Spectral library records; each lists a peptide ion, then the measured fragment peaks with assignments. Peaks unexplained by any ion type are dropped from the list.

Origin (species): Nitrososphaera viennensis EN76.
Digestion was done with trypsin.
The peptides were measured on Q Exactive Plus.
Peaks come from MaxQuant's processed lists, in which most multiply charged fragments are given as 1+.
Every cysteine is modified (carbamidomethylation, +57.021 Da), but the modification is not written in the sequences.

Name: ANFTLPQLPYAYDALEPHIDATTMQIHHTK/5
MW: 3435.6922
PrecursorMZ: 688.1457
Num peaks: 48
248.16 4 y_2
251.10 3 internal YD-28
261.12 55 internal PY
279.10 12 internal YD
300.15 3 internal DAL
332.16 52 internal PYA
339.20 47 internal LPQ
348.20 4 internal PHI
350.13 17 internal AYD
367.21 5 y_3-18
385.22 21 y_3
416.19 19 b_4-18
417.18 3 b_4-17
421.17 4 internal AYDA
434.20 10 b_4
463.23 5 internal PHID
495.23 3 internal PYAY
519.29 5 a_5
522.28 23 y_4
529.28 35 b_5-18
530.27 19 b_5-17
543.94 3 y_14(3+)
547.29 31 b_5
610.25 12 internal PYAYD
626.32 3 b_6-18
635.36 13 y_5
644.34 3 b_6
670.35 15 internal PQLPYA
754.39 8 b_7-18
755.37 11 b_7-17
772.40 15 b_7
867.46 6 b_8-18
870.93 9 y_15-18(2+)
871.42 3 y_15-17(2+)
936.48 3 y_16(2+)
995.50 8 y_8
1146.55 31 y_20(2+)
1167.60 13 y_10
1228.09 4 y_21(2+)
1282.62 19 y_11
1395.71 10 y_12
1532.76 8 y_13
1629.82 100 y_14
1758.86 10 y_15
1942.97 24 y_17
2058.01 39 y_18
2221.07 41 y_19
2552.23 32 y_22
Assignment confidence: firm, 99%

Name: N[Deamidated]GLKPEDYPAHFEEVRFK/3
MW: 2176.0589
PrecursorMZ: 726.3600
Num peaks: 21
227.10 4 internal PE
242.19 6 internal LK
258.14 5 a_3
342.13 23 internal PED
414.23 3 b_4
450.28 3 y_3
477.76 3 y_7(2+)
505.20 7 internal PEDY
546.29 12 y_8(2+)
549.35 10 y_4
678.39 5 y_5
755.36 21 b_7
807.44 34 y_6
918.42 19 b_8
954.51 73 y_7
1086.51 21 b_10
1091.56 18 y_8
1162.61 6 y_9
1259.66 31 y_10
1422.72 49 y_11
1763.84 100 y_14
Assignment confidence: firm, 98%

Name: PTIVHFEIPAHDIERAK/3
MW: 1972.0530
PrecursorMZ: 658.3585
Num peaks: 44
171.11 16 a_2
181.10 26 b_2-18
185.17 4 internal IV-28
187.14 5 internal TI-28
199.11 28 b_2
209.14 2 internal VH-28
213.16 1 internal IV
215.14 2 internal TI
237.13 12 internal VH
257.14 7 internal HF-28
277.12 8 internal FE
285.13 16 internal HF
294.18 22 b_3-18
312.19 25 b_3
350.22 5 internal IVH
374.25 4 y_3
383.26 7 a_4
384.20 5 internal VHF
396.17 6 internal HFE-18
411.26 8 b_4
414.18 9 internal HFE
421.18 3 internal PAHD
497.28 1 internal IVHF
503.29 7 y_4
513.25 5 internal VHFE
520.32 5 a_5
527.26 13 internal HFEI
530.31 1 b_5-18
548.32 10 b_5
616.38 21 y_5
713.38 18 y_12(2+)
731.40 41 y_6
824.43 27 b_7
868.46 45 y_7
937.51 18 b_8
939.50 3 y_8
1036.55 100 y_9
1105.61 11 b_10
1149.64 10 y_10
1278.69 8 y_11
1425.74 12 y_12
1562.81 42 y_13
1661.87 20 y_14
1774.96 11 y_15
Assignment confidence: firm, 99%